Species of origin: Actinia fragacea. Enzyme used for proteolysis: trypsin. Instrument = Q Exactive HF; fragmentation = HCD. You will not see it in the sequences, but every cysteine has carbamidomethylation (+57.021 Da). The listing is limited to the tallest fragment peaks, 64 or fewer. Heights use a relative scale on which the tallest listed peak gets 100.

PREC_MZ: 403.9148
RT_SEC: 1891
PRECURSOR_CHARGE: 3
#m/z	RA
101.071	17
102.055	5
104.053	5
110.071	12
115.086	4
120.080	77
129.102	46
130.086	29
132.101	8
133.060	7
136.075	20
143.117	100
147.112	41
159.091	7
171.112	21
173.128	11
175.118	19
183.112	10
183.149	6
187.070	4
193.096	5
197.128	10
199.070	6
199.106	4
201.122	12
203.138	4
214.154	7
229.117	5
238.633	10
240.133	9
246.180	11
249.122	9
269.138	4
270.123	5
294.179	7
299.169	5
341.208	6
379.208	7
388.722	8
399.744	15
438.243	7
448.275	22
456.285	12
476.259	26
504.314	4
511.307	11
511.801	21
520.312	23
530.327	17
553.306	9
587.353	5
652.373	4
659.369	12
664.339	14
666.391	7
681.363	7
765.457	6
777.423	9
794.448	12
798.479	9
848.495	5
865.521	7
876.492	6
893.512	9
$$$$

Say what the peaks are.
101.071 (Q immonium); 102.055 (E immonium); 129.102 (y1-H2O); 130.086 (y1-NH3); 143.117 (a2); 147.112 (y1); 171.112 (b2); 246.180 (y2); 299.169 (b3); 399.744 (y7++); 456.285 (y8++); 511.307 (y9-H2O++); 511.801 (y9-NH3++); 520.312 (y9++); 798.479 (y7)

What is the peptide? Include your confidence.
GIQLGRPELVK (very strong, 99%)

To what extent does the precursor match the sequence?
Calculated m/z: 403.9153; error: -1.3 ppm.

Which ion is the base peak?
The m/z 143.117 peak is a2, meaning the first 2 residues (GI), charge 1+, minus CO.

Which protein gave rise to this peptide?
Actin cytoskeleton-regulatory complex protein SLA1-like (LOC116307696, A0A6P8J7T8, Actinia tenebrosa), residues 147 to 157.

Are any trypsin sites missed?
None.